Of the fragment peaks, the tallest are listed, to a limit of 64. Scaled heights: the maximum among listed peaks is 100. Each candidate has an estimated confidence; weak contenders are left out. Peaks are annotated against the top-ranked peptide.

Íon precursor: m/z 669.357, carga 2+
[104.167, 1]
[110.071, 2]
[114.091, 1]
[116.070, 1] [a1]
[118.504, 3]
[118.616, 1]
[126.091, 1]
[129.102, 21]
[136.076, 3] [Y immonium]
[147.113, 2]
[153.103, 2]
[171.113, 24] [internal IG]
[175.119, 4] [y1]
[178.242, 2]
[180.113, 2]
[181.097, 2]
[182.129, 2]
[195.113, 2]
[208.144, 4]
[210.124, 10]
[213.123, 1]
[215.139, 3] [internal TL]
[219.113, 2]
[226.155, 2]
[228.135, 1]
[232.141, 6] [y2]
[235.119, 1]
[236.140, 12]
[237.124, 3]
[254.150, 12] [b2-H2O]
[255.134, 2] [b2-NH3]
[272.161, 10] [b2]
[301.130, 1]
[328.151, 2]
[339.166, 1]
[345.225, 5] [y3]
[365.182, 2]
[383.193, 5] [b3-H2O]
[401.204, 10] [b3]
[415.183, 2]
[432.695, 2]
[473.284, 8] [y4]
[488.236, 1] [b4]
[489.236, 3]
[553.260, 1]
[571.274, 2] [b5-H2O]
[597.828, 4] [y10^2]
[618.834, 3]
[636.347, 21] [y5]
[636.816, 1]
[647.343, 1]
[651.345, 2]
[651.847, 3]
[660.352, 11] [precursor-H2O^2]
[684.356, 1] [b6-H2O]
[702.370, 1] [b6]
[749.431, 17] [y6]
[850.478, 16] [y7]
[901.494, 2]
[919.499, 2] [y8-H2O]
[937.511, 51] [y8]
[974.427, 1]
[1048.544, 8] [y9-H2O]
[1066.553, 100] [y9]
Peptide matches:
* [Acetyl]-TKESTLYQIGR: high
PTMs: acetylation on the N-terminus | Chemical formula: C58H96N16O20 | Calculated mass: 1336.6987 Da | Explained intensity: 75% | Bonds covered: 10 of 10 | Neutral mass: 1336.699 Da | Residues the ladder does not order: none

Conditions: The biological material was derived from Prevotella intermedia ATCC 25611 = DSM 20706. Recorded for this sample: strain: ATCC 25611. Digestion enzyme: trypsin. Precursors were fragmented using HCD; instrument: Orbitrap Fusion Lumos.